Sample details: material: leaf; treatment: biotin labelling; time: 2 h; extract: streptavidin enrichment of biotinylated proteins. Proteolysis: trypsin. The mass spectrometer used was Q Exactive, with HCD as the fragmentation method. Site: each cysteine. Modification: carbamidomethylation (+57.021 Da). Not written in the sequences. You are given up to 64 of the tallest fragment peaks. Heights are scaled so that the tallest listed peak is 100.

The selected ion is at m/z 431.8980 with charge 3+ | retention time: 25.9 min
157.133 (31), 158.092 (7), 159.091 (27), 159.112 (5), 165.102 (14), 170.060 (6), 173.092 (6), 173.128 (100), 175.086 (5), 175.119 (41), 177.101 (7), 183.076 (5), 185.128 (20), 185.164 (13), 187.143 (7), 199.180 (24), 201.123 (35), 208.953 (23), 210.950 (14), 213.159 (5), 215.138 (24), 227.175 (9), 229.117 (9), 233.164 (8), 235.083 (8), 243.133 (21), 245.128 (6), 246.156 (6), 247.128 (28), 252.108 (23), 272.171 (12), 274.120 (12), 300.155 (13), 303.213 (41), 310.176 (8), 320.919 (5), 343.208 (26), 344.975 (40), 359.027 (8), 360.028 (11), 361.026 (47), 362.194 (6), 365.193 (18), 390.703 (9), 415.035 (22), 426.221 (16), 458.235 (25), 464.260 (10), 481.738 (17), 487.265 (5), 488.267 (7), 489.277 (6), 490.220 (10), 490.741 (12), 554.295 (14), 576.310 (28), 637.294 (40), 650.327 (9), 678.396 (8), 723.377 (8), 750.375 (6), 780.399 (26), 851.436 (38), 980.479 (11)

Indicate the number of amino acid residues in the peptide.
12 residues in total.

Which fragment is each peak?
a2 173.128
y1 175.119
y2 303.213
y8 851.436
b2 201.123
y5 576.310
y7 780.399
y10+++ 365.193
y9-H2O++ 481.738
y8++ 426.221
y9++ 490.741
y9 980.479
y7++ 390.703
y6 723.377
y1-NH3 158.092
y4 489.277
y6++ 362.194

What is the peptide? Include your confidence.
  SLIEAGFSADKR 0.99